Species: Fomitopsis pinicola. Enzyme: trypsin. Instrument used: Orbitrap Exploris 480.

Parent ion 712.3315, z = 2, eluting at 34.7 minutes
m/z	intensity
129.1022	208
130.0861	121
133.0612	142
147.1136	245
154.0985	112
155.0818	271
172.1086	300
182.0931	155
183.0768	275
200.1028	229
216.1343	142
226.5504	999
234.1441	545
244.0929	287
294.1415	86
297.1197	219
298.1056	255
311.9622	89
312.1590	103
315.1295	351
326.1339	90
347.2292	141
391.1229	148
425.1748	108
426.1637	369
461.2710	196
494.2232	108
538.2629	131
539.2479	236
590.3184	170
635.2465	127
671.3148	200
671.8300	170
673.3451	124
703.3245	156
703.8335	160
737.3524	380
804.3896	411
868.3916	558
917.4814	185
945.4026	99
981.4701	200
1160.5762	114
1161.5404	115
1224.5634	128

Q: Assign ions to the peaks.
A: {"147.1136": "y1+ +K", "234.1441": "y2+ +S", "347.2292": "y3+ +I", "461.2710": "y4+ +N", "590.3184": "y5+ +E", "737.3524": "y6+ +M(+15.99)", "868.3916": "y7+ +M", "981.4701": "y8+ +L", "1224.5634": "y10+ +DQ", "200.1028": "b2+ +QA", "315.1295": "b3+ +D", "129.1022": "y1-H2O+", "130.0861": "y1-NH3+", "216.1343": "y2-H2O+", "804.3896": "y7-CH4SO+", "917.4814": "y8-CH4SO+", "182.0931": "b2-H2O+", "183.0768": "b2-NH3+", "297.1197": "b3-H2O+", "298.1056": "b3-NH3+", "425.1748": "b4-H2O+", "426.1637": "b4-NH3+", "538.2629": "b5-H2O+", "539.2479": "b5-NH3+", "172.1086": "a2+", "703.3245": "precursor-H2O++", "244.0929": "int. DQ"}

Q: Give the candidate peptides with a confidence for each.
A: QADQLMM(+15.99)ENISK (high)